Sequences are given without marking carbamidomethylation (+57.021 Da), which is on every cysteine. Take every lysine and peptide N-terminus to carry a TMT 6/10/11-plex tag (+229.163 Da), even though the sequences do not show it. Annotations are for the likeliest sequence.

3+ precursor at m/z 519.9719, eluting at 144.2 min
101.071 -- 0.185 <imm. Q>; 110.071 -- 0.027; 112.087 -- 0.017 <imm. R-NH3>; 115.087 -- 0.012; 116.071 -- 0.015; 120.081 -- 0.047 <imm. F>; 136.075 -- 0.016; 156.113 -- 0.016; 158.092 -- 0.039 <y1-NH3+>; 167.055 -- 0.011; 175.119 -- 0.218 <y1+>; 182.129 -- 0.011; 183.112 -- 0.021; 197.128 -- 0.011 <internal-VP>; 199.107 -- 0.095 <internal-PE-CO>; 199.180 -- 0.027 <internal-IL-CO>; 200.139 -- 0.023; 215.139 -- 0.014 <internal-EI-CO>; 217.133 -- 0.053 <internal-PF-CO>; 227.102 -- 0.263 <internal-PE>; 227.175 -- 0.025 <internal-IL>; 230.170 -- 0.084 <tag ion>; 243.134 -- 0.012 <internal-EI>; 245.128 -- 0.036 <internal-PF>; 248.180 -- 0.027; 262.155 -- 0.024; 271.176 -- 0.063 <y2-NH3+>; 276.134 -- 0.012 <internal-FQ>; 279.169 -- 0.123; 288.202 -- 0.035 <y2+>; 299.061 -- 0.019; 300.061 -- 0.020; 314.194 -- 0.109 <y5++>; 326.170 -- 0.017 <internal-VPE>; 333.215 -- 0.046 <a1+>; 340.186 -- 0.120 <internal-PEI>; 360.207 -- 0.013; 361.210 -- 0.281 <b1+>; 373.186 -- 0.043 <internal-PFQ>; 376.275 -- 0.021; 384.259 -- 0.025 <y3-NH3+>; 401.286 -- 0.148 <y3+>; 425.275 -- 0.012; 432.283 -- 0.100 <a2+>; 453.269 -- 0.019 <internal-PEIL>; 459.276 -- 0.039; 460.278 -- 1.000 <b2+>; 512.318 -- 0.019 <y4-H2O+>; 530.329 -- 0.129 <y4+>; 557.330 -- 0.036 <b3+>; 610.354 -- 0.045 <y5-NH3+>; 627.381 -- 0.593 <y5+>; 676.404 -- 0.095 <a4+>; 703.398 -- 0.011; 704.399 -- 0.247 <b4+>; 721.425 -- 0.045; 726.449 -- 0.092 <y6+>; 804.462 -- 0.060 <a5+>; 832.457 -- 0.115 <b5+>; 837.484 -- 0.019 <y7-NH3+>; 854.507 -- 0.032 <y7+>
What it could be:
  MVPFQVPEILR (high)
Modified residues: only the fixed ones; Theoretical neutral mass: 1556.8952 Da; Intensity explained: 90%; Neutral mass: 1556.894 Da

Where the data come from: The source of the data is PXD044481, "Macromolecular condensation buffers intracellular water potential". Species of origin: Mus musculus. Lysis in urea, Lys-C/trypsin digestion, TMT10plex labelling, pooled, basic pH reverse-phase fractionation into 18 fractions, nanoLC-MS/MS on Q Exactive Plus, data-dependent acquisition. Sample conditions: material: primary lung fibroblasts; tmt channels: control, hypoosmotic, hyperosmotic, low temperature, high temperature (duplicates) mixed in one run. The digesting enzyme was trypsin. How were the ions fragmented? By HCD.